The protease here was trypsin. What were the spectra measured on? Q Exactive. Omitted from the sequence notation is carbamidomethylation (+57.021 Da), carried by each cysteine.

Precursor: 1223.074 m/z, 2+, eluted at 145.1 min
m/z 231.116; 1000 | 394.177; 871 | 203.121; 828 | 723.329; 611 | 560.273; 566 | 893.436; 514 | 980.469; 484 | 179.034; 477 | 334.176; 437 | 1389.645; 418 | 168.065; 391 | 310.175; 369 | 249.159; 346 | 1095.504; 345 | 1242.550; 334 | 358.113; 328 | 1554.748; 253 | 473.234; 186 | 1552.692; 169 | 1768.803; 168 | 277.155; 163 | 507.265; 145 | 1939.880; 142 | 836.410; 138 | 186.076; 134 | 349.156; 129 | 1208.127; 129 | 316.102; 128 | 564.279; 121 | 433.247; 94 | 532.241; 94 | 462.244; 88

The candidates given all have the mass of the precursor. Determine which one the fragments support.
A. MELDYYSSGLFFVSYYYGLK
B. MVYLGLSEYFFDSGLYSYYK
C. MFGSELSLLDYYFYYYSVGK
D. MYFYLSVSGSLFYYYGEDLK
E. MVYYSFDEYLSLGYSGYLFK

Choose B, MVYLGLSEYFFDSGLYSYYK.

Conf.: 99%
Peaks accounted for: 203.121 is a2, 231.116 is b2, 249.159 is internal-YL-CO, 277.155 is internal-YL, 310.175 is y2, 334.176 is internal-YLG, 394.177 is b3, 473.234 is y3, 507.265 is b4, 560.273 is y4, 564.279 is b5, 723.329 is y5, 836.410 is y6, 893.436 is b8, 980.469 is y8, 1095.504 is y9, 1242.550 is y10, 1389.645 is y11, 1552.692 is b13, 1768.803 is y14